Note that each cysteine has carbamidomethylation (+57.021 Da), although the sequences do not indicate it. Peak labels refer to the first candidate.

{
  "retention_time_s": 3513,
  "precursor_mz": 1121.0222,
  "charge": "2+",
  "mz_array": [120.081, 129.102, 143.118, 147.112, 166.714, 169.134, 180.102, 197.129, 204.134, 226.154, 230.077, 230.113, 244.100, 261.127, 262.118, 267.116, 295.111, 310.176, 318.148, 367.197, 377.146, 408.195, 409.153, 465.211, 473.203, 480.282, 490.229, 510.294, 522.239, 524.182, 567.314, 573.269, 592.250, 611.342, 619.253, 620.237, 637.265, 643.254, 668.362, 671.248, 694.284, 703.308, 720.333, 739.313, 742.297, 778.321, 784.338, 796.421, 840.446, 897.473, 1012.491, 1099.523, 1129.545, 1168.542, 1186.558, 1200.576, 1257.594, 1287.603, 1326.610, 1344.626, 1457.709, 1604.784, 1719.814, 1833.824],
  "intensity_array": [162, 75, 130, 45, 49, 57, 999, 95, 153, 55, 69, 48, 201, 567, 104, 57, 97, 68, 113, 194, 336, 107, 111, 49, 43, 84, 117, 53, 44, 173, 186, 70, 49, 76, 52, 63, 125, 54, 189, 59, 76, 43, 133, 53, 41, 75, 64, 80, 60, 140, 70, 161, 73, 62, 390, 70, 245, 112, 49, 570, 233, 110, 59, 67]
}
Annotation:
1344.63	y13
261.13	b2
1186.56	y11
377.15	int(FND)
1257.59	y12
1457.71	y14
367.20	y3
668.36	y6
567.31	y5
524.18	int(M[Oxidation]FND)
120.08	imm F
1099.52	y10
204.13	y2
897.47	y8
720.33	b6-CH4SO
637.27	b5
490.23	int(NDFL)
409.15	int(M[Oxidation]FN)
1604.78	y15
408.20	b3
262.12	int(FN)
295.11	int(M[Oxidation]F)
197.13	b2-CH4SO
480.28	y4
796.42	y7
1012.49	y9
573.27	b5-CH4SO
230.08	int(ND)
784.34	b6
620.24	b5-NH3
1168.54	y11-H2O
1719.81	y16
267.12	int(M[Oxidation]F-CO)
619.25	b5-H2O
1326.61	y13-H2O
230.11	int(TQ)
522.24	b4
Assignment: LM[Oxidation]FNDFLSASSDTQTSLYKG - 99%
PTMs: oxidation on M2; Molecular formula: C98H149N23O35S; Error: -0.4 ppm; Share of listed intensity explained: 66%; Cleavages seen: 17 of 19; From protein: Hydroxymethylglutaryl-CoA synthase, mitochondrial (HMGCS2, P54868); Taxon: Homo sapiens; Observed mass: 2240.030 Da

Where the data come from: The sample under study is from Homo sapiens. The fragmentation method was HCD.